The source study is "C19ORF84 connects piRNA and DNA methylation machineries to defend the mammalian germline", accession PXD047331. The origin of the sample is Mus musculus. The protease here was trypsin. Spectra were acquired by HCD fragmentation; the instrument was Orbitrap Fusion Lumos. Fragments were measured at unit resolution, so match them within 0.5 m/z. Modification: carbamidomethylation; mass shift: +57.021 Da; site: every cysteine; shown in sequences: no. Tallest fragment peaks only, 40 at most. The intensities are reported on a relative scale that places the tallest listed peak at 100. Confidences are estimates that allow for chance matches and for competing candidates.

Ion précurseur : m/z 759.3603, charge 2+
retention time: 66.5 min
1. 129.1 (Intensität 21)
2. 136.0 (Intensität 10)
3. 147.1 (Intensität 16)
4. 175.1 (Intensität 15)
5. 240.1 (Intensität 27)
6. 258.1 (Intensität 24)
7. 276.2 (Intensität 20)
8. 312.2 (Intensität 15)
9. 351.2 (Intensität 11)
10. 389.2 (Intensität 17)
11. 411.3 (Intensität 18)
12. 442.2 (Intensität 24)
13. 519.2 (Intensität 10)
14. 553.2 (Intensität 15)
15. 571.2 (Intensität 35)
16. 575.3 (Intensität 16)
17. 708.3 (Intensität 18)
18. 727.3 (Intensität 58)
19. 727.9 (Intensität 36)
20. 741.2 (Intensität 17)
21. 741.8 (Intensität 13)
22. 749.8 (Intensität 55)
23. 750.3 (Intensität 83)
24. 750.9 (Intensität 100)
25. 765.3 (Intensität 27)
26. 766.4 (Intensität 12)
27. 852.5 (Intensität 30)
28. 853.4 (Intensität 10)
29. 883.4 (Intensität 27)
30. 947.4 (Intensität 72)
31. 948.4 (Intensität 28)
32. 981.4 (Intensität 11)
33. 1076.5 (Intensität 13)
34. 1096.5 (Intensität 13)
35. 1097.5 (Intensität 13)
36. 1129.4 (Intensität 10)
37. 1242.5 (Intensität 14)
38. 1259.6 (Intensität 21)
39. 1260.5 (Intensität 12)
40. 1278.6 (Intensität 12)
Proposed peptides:
1. [-17.0265]-QKSDEPQM[+15.9949]SVLEK 99%
Mods: cyclisation to pyroglutamate on the N-terminus and oxidation on M8; Calculated monoisotopic mass: 1516.7079 Da; Precursor error: -1.2 ppm; Intensity explained: 45%; Bonds covered: 7 of 12; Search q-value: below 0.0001; Source protein: Germ cell nuclear acidic protein (Gcna, A0A1D9BZF0); Position in protein: 126-138; Taxon: Mus musculus; Observed mass: 1516.706 Da; Order not shown by the fragments: Q1-K2, S3-D4, P6-M8, S9-V10
Marked peaks:
ion	m/z
y1	147.1
y2	276.2
y3	389.2
y5	575.3
y8	947.4
y9	1076.5
y11	1278.6
b2	240.1
b4	442.2
b5	571.2
b10	1129.4
b11	1242.5
y1-H2O	129.1
y2-H2O	258.1
b5-H2O	553.2
precursor-H2O 2+	750.3
y8 M+1	948.4